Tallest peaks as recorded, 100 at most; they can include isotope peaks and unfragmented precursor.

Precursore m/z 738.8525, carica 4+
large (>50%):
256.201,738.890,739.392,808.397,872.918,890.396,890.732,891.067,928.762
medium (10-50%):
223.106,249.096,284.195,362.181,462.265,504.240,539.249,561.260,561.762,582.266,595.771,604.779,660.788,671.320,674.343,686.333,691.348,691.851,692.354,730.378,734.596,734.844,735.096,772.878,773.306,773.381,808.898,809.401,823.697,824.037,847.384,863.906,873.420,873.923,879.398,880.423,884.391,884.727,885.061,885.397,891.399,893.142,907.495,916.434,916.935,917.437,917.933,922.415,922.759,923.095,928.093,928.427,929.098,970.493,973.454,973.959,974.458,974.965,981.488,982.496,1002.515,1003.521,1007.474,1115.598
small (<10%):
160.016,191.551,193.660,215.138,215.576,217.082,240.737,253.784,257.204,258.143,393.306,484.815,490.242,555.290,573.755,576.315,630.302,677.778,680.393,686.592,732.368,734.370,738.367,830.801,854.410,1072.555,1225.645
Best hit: [Carbamidomethyl]-LLEAHEEQNSEAYTEAVKEFDSISR (very low)
Measured neutral mass: 2951.381 Da
Peak labels:
  217.082 int. SE
  256.201 a2
  257.204 a2 13C
  258.143 int. KE
  284.195 b2
  462.265 y4
  504.240 b8 2+
  561.260 b9 2+
  561.762 b9 2+ 13C
  595.771 b10-H2O 2+
  604.779 b10 2+
  660.788 b11-NH3 2+
  691.348 y12 2+
  691.851 y12 2+ 13C
  692.354 y12 2+ 13C2
  732.368 b6-H2O
  734.596 prec-NH3 4+
  734.844 prec-NH3 4+ 13C
  735.096 prec-NH3 4+ 13C2
  772.878 y13 2+
  773.381 y13 2+ 13C
  808.397 y14 2+
  808.898 y14 2+ 13C
  809.401 y14 2+ 13C2
  823.697 y21 3+
  824.037 y21 3+ 13C
  847.384 y22 3+
  863.906 y15-H2O 2+
  872.918 y15 2+
  873.420 y15 2+ 13C
  873.923 y15 2+ 13C2
  890.396 y23 3+
  890.732 y23 3+ 13C
  891.067 y23 3+ 13C2
  891.399 y23 3+ 13C3
  916.434 y16 2+
  916.935 y16 2+ 13C
  917.437 y16 2+ 13C2
  917.933 y16 2+ 13C3
  928.093 y24 3+
  928.427 y24 3+ 13C
  928.762 y24 3+ 13C2
  929.098 y24 3+ 13C3
  973.454 y17 2+
  973.959 y17 2+ 13C
  974.458 y17 2+ 13C2
  974.965 y17 2+ 13C3
  981.488 y8
  982.496 y8 13C
  1007.474 b8

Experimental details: The specimen is from Homo sapiens. Proteolysis was carried out with trypsin. Fragment spectra were generated by HCD and measured on Orbitrap Fusion Lumos.